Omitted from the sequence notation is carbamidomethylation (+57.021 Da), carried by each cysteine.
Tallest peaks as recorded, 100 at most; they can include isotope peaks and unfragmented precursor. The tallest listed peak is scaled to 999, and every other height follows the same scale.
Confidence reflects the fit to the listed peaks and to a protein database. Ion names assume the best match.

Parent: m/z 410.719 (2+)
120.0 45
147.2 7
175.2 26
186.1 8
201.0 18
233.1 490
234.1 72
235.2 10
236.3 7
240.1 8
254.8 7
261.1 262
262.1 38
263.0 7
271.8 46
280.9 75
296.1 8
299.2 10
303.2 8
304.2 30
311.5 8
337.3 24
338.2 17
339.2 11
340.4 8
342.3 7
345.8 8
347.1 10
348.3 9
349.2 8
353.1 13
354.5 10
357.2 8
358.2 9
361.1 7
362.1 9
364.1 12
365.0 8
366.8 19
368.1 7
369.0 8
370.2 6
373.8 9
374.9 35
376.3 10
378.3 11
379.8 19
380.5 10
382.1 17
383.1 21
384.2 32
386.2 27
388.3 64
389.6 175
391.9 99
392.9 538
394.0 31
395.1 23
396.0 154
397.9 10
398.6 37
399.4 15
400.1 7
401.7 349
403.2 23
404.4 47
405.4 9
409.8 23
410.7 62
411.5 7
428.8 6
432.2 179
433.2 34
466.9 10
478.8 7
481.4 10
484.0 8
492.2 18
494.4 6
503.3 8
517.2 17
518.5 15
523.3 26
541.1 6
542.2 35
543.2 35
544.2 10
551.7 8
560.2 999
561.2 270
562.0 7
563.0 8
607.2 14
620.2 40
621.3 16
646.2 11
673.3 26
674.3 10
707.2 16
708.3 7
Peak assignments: {"175.2": "y1 +R", "432.2": "y4 +VAS", "560.2": "y5 +Q", "673.3": "y6 +I", "337.3": "y6++", "261.1": "b2 +M(ox)I", "120.0": "a1", "233.1": "a2", "401.7": "precursor-H2O++", "433.2": "y4 M+1", "561.2": "y5 M+1", "674.3": "y6 M+1"}
Candidates:
- M(ox)IQVASR (leaning)
- M(ox)LQVASR (doubtful)
The sequence fits with Ile and with Leu.
Precursor neutral mass: 819.423 Da

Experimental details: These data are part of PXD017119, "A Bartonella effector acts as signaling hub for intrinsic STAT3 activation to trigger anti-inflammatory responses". Sample organism: Mus musculus. Sample details: strain: JAWS II; extract: TiO2 phosphopeptide enrichment. Instrument | LTQ Orbitrap Elite. MS2 resolution: low (0.5 m/z tolerance).